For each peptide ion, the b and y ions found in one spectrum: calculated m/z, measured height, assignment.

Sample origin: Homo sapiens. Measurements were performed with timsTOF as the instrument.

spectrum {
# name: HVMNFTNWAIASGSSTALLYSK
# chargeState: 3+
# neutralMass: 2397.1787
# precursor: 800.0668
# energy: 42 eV
mass|Rel. Int.|label
234.1448|0.29|y2
237.1346|0.60|b2
397.2082|0.81|y3
482.2180|0.66|b4
510.2922|0.63|y4
515.7318|0.73|b8++
551.2504|0.37|b9++
623.3763|0.35|y5
629.2864|0.35|b5
643.3110|0.61|b11++
694.4134|0.48|y6
730.3341|0.34|b6
795.4611|0.15|y7
802.3698|0.52|b15++
844.3770|1.00|b7
882.4931|0.07|y8
969.5251|0.45|y9
1026.5466|0.32|y10
1030.4563|0.37|b8
1101.4934|0.46|b9
1113.5786|0.62|y11
1184.6157|0.56|y12
1285.6146|0.53|b11
}

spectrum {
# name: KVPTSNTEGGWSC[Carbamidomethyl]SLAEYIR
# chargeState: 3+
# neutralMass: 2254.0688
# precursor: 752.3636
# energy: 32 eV
mass|Rel. Int.|label
451.2664|0.69|y3
486.2433|0.44|b10++
506.2500|1.00|y8++
549.7661|0.81|y9++
579.2829|0.75|b11++
580.3090|0.60|y4
622.7990|0.55|b12++
627.3461|0.67|b6
651.3461|0.81|y5
699.8271|0.67|y12++
702.8143|0.63|b13++
728.3937|0.86|b7
746.3303|0.43|b14++
764.4301|0.76|y6
802.8723|0.66|b15++
838.3909|0.29|b16++
851.4622|0.68|y7
857.4363|0.22|b8
902.9122|0.93|b17++
915.4098|0.54|y16++
971.4792|0.25|b10
1011.4928|0.10|y8
1014.4600|0.50|y18++
1098.5248|0.35|y9
1157.5586|0.30|b11
1244.5906|0.39|b12
1398.6471|0.31|y12
1404.6212|0.24|b13
}

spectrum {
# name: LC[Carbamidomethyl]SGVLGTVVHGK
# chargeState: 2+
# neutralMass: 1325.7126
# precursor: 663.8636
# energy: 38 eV
mass|Rel. Int.|label
274.1220|0.35|b2
341.1932|0.29|y3
361.1540|0.19|b3
418.1755|0.18|b4
440.2616|0.64|y4
517.2439|0.15|b5
539.3300|0.26|y5
630.3279|0.13|b6
640.3777|0.10|y6
697.3992|1.00|y7
810.4832|0.56|y8
909.5516|0.16|y9
966.5731|0.22|y10
986.5339|0.11|b10
1053.6051|0.34|y11
1123.5929|0.11|b11
1213.6357|0.05|y12
}

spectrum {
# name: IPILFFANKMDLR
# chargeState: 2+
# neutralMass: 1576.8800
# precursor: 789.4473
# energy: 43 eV
mass|Rel. Int.|label
324.2282|1.00|b3
437.3122|0.64|b4
847.4454|0.29|y7
994.5139|0.41|y8
1141.5823|0.82|y9
1254.6664|0.75|y10
1367.7504|0.88|y11
}

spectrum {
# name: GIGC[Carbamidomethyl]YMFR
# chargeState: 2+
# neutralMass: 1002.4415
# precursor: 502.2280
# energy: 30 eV
mass|Rel. Int.|label
322.1874|0.54|y2
453.2278|0.38|y3
616.2912|1.00|y4
776.3218|0.24|y5
833.3433|0.68|y6
}

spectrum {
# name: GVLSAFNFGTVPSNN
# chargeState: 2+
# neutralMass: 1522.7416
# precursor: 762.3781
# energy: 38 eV
mass|Rel. Int.|label
334.1357|0.30|y3
431.1885|1.00|y4
530.2569|0.43|y5
575.3188|0.27|b6
631.3046|0.19|y6
688.3260|0.18|y7
689.3617|0.23|b7
835.3945|0.31|y8
836.4301|0.23|b8
994.4993|0.28|b10
1093.5676|0.05|b11
1167.5430|0.13|y11
}

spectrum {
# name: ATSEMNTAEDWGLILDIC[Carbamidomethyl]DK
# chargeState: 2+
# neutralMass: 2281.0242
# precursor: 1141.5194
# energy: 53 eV
mass|Rel. Int.|label
422.1704|0.83|y3
650.2814|0.79|y5
763.3655|0.83|y6
876.4495|1.00|y7
1046.5551|0.76|y9
1050.4044|0.68|b10
}

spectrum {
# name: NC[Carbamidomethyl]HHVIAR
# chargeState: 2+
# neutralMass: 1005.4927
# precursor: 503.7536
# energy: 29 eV
mass|Rel. Int.|label
246.1561|0.31|y2
359.2401|0.21|y3
412.1398|0.59|b3
458.3085|0.27|y4
595.3674|1.00|y5
648.2671|0.37|b5
732.4264|0.05|y6
761.3511|0.33|b6
832.3882|0.22|b7
892.4570|0.25|y7
}

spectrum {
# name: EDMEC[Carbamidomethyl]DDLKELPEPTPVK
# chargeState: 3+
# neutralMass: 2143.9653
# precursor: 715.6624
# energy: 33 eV
mass|Rel. Int.|label
343.2340|0.57|y3
384.2185|0.93|y7++
541.3344|0.12|y5
569.3293|0.97|y10++
625.8714|0.85|y11++
633.2366|0.64|b10++
683.3848|0.67|y12++
740.8983|0.45|y13++
767.4298|1.00|y7
820.9136|0.94|y14++
880.5139|0.73|y8
885.4349|0.77|y15++
950.9552|0.70|y16++
1008.3285|0.10|b8
1009.5565|0.09|y9
1136.4235|0.54|b9
}

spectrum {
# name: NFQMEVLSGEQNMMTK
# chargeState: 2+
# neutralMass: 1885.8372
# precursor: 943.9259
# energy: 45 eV
mass|Rel. Int.|label
248.1605|0.67|y2
262.1186|0.98|b2
379.2010|0.72|y3
390.1772|1.00|b3
510.2415|0.54|y4
521.2177|0.97|b4
624.2844|0.13|y5
650.2603|0.66|b5
749.3287|0.73|b6
752.3430|0.69|y6
862.4128|0.69|b7
881.3856|0.82|y7
938.4070|0.30|y8
949.4448|0.69|b8
1006.4662|0.37|b9
1025.4391|0.18|y9
1138.5231|0.67|y10
1237.5916|0.94|y11
1366.6342|0.67|y12
}

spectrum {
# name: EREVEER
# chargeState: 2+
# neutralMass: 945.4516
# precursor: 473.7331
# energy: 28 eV
mass|Rel. Int.|label
286.1510|0.52|b2
304.1616|0.93|y2
415.1936|0.92|b3
433.2041|0.37|y3
514.2620|0.42|b4
532.2725|0.44|y4
643.3046|0.50|b5
661.3151|0.49|y5
772.3472|0.30|b6
817.4163|1.00|y6
}